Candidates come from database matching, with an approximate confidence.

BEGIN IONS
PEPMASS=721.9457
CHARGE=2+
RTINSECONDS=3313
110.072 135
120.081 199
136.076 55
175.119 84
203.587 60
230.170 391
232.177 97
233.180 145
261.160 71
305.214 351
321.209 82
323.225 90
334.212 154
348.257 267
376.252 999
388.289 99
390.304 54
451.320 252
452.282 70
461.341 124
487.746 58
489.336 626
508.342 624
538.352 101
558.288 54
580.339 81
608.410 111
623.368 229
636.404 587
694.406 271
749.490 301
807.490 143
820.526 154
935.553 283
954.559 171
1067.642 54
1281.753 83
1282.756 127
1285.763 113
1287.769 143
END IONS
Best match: [+304.2071]-AIFLADGK[+304.2071]
Confidence: very high
Modifications: a TMTpro tag on the N-terminus and a TMTpro tag on K8
Monoisotopic mass: 1441.8790 Da
Error: -1.5 ppm
Cleavages seen: 7 of 7
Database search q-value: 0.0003
Protein: Coronin-1B (CORO1B, Q9BR76)
Neutral mass: 1441.877 Da
Annotated peaks: {"120.081": "imm. F", "261.160": "internal IF", "305.214": "cleaved tag", "348.257": "a_1", "376.252": "b_1", "451.320": "y_1", "461.341": "a_2", "489.336": "b_2", "508.342": "y_2", "608.410": "a_3", "623.368": "y_3", "636.404": "b_3", "694.406": "y_4", "749.490": "b_4", "807.490": "y_5", "820.526": "b_5", "935.553": "b_6", "954.559": "y_6", "1067.642": "y_7"}

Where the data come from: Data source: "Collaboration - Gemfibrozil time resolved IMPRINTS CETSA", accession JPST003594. Sample from Homo sapiens. Sample conditions: strain: PC3; fraction: 18. Digestion of the proteins employed trypsin. The peptide ions were fragmented by HCD; the mass spectrometer was Q Exactive.